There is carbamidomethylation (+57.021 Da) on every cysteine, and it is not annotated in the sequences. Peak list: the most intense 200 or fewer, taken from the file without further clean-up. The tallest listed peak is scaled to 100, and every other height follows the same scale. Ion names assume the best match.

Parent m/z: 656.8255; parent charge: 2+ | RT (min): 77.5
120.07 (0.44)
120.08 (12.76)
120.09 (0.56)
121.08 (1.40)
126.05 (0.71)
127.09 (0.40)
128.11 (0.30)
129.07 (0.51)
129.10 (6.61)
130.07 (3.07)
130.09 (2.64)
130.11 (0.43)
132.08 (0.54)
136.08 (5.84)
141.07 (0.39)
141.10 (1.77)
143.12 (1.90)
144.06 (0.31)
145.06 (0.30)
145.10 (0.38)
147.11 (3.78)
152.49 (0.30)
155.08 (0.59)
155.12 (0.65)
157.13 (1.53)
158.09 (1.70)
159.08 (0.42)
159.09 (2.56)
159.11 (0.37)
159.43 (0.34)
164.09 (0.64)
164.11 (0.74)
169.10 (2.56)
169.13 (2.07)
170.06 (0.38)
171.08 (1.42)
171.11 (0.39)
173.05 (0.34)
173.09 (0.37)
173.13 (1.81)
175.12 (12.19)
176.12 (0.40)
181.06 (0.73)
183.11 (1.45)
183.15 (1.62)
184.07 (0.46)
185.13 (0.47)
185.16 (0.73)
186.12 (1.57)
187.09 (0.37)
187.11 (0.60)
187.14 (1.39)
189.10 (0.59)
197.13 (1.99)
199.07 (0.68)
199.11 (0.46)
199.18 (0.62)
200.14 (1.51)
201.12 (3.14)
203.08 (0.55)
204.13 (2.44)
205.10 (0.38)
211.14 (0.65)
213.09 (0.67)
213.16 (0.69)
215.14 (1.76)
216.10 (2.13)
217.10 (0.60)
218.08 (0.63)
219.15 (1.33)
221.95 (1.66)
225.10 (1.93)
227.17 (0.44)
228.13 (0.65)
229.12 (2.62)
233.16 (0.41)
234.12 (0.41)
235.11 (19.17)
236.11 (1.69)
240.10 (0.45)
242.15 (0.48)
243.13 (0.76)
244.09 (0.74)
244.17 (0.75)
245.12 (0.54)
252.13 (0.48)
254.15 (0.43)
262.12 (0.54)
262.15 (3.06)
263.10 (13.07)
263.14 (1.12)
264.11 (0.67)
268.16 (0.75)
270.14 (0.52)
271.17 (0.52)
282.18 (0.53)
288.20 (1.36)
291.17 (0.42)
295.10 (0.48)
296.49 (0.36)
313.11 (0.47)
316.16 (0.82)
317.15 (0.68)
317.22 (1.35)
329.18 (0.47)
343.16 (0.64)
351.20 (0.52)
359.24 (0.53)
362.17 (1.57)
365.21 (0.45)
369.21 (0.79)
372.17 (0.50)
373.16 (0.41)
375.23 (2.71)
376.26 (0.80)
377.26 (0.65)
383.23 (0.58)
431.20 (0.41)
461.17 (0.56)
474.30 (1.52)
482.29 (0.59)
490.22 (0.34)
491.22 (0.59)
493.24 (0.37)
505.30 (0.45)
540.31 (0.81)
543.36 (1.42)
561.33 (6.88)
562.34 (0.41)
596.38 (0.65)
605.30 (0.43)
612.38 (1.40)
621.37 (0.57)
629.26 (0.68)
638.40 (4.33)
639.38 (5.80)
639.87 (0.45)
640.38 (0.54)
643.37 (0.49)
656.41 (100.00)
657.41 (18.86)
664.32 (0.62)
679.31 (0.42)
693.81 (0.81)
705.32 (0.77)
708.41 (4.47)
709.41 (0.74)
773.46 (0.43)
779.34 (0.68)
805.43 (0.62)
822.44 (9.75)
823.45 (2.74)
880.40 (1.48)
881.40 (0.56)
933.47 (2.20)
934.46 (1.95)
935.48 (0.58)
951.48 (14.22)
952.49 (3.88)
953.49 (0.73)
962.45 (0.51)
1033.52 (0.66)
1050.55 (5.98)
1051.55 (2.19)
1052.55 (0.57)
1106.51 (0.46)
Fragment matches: 120.08 is Imm-F, 121.08 is Imm-F M+1, 158.09 is y1-NH3, 159.11 is int SV-CO, 169.10 is int SV-H2O, 173.13 is int IS-CO, 175.12 is y1, 176.12 is y1 M+1, 183.11 is int IS-H2O, 185.16 is int VI-CO, 187.11 is int SV, 201.12 is int IS, 213.16 is int VI, 216.10 is int EN-CO, 217.10 is int EN-CO M+1, 229.12 is int VE, 234.12 is int NF-CO, 235.11 is a2, 236.11 is a2 M+1, 244.09 is int EN, 245.12 is y2-NH3, 262.12 is int NF, 262.15 is y2, 263.10 is b2, 264.11 is b2 M+1, 343.16 is int VEN, 362.17 is b3, 375.23 is y3, 474.30 is y4, 491.22 is b4, 561.33 is y5, 562.34 is y5 M+1, 708.41 is y6, 709.41 is y6 M+1, 822.44 is y7, 823.45 is y7 M+1, 933.47 is y8-H2O, 951.48 is y8, 952.49 is y8 M+1, 953.49 is y8 M+2, 1033.52 is y9-NH3, 1050.55 is y9, 1051.55 is y9 M+1, 1052.55 is y9 M+2
ID: N(deam)FVENFSVISR (confident, 98%)
Formula: C59H89N15O19
Calculated monoisotopic mass: 1311.6459 Da
Precursor mass error: -7.2 ppm
Explained intensity: 38%
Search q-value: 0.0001
Source protein: Elongator complex protein 2 (Elp2, Q91WG4)
Residues: 471-481
Protein's organism: Mus musculus

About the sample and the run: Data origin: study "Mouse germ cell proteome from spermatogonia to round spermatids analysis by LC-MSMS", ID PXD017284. The sample analysed here came from Mus musculus. Sample conditions: material: male germ cells; fraction: fraction 3. Digestion: trypsin. The peptide ions were fragmented by HCD; the mass spectrometer was Q Exactive HF.